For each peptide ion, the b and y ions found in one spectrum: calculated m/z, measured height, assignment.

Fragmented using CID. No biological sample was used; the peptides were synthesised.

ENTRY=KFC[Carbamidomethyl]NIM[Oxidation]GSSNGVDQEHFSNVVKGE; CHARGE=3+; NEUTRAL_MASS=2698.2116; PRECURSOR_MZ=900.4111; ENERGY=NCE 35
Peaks
266.160  1% = y5 2+
276.171  1% = b2
323.182  1% = y6 2+
332.168  1% = b5 2+
333.177  9% = y3
405.685  1% = b6 2+
432.245  5% = y4
434.196  1% = b7 2+
436.201  5% = b3
440.232  7% = y8 2+
508.762  2% = y9 2+
521.228  1% = b9 2+
531.314  2% = y5
550.244  1% = b4
573.283  1% = y10 2+
578.250  1% = b10 2+
637.312  3% = y11 2+
645.357  3% = y6
656.295  2% = b12 2+
663.328  4% = b5
694.826  2% = y12 2+
732.389  7% = y7
744.360  4% = y13 2+
810.364  5% = b6
829.892  4% = y15 2+
842.359  5% = b15 2+
867.385  5% = b7
873.408  15% = y16 2+
879.457  100% = y8
910.888  1% = b16 2+
945.435  6% = y18 2+
954.417  2% = b8
984.422  8% = b17 2+
1016.516  6% = y9
1018.953  4% = y19 2+
1027.938  2% = b18 2+
1041.449  2% = b9
1075.495  4% = y20 2+
1084.960  13% = b19 2+
1132.516  4% = y21 2+
1134.494  34% = b20 2+
1145.559  3% = y10
1155.492  3% = b10
1184.028  72% = b21 2+
1212.514  7% = b11
1212.531  7% = y22 2+
1248.076  2% = b22 2+
1273.617  1% = y11
1276.586  1% = b23 2+
1286.066  8% = y23 2+
1311.582  2% = b12
1388.644  3% = y12
1426.609  4% = b13
1487.713  1% = y13
1544.734  1% = y14
1554.667  1% = b14
1683.710  1% = b15
1745.809  1% = y16
1820.769  1% = b16
1832.841  1% = y17
1889.862  1% = y18
1967.837  1% = b17

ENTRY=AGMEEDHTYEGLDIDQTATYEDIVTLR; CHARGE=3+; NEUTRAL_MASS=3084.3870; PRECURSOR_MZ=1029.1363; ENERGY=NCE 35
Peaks
389.149  28% = b4
389.251  28% = y3
423.240  1% = y7 2+
436.166  1% = b8 2+
488.319  26% = y4
518.192  3% = b5
555.295  3% = y9 2+
582.219  4% = b10 2+
601.403  7% = y5
610.730  10% = b11 2+
633.218  6% = b6
641.338  6% = y11 2+
667.272  4% = b12 2+
705.367  9% = y12 2+
716.430  27% = y6
724.785  15% = b13 2+
770.277  11% = b7
781.327  16% = b14 2+
819.423  14% = y14 2+
838.841  21% = b15 2+
845.473  56% = y7
871.325  20% = b8
902.870  18% = b16 2+
933.478  28% = y16 2+
953.394  85% = b17 2+
961.989  11% = y17 2+
988.913  26% = b18 2+
1008.536  100% = y8
1034.388  11% = b9
1039.436  5% = b19 2+
1108.042  9% = y19 2+
1109.584  72% = y9
1120.968  12% = b20 2+
1158.566  13% = y20 2+
1163.431  36% = b10
1180.621  61% = y10
1185.489  29% = b21 2+
1220.452  15% = b11
1243.003  29% = b22 2+
1281.668  36% = y11
1284.609  7% = y22 2+
1299.545  60% = b23 2+
1333.536  25% = b12
1349.079  63% = b24 2+
1349.130  63% = y23 2+
1399.603  17% = b25 2+
1409.727  10% = y12
1413.651  4% = y24 2+
1448.563  28% = b13
1456.145  18% = b26 2+
1507.682  9% = y26 2+
1524.754  12% = y13
1561.647  15% = b14
1637.838  3% = y14
1676.674  9% = b15
1752.865  3% = y15
1804.733  2% = b16
1865.949  2% = y16
1976.818  1% = b18

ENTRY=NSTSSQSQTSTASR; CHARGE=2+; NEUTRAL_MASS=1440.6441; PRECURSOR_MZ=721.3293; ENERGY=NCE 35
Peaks
262.151  9% = y2
303.130  5% = b3
333.188  21% = y3
390.162  3% = b4
419.207  1% = y8 2+
434.236  16% = y4
483.236  1% = y9 2+
521.268  37% = y5
526.752  3% = y10 2+
570.268  18% = y11 2+
605.253  12% = b6
620.792  63% = y12 2+
622.315  60% = y6
664.308  28% = y13 2+
692.285  9% = b7
750.374  18% = y7
820.343  19% = b8
837.406  100% = y8
921.391  19% = b9
965.465  32% = y9
1008.423  5% = b10
1052.497  59% = y10
1109.471  5% = b11
1139.529  54% = y11
1180.508  9% = b12
1240.576  5% = y12
1267.540  2% = b13